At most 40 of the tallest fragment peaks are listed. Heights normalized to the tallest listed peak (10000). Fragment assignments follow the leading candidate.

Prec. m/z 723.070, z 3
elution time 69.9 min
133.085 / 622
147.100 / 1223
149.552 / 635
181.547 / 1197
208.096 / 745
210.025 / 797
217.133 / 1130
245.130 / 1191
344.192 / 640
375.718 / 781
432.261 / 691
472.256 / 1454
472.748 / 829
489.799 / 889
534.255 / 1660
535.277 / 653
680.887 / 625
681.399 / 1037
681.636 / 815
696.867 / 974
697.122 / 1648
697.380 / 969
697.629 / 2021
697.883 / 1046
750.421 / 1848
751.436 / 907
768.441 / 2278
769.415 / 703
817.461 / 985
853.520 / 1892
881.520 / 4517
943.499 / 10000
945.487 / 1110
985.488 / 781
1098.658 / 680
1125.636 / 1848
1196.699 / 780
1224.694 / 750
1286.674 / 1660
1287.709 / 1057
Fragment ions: 534.26 -> y5, 943.50 -> y9, 472.26 -> y9^2, 1286.67 -> y12 +PFV, 681.40 -> b6, 768.44 -> b7 +S, 881.52 -> b8 +L, 489.80 -> b9^2 +P, 1125.64 -> b10 +F, 1224.69 -> b11 +V, 750.42 -> b7-18, 375.72 -> b7-18^2, 432.26 -> b8-18^2, 680.89 -> b13-18^2, 853.52 -> a8, 217.13 -> internal PF-28, 245.13 -> internal PF
Assignment: RLNSPLSLPFVPGRVPPSSF
Match confidence: 0.90
Molecular formula: C101H159N27O26 | Monoisotopic mass: 2166.1950 Da | Intensity explained: 61% | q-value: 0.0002 | Species: Homo sapiens | Order not fixed by the main ion series: R1-L6, P12-V15, P16-F20

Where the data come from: Species of origin: Homo sapiens. The workflow contained no protease digestion step. Setup: Orbitrap Eclipse, HCD.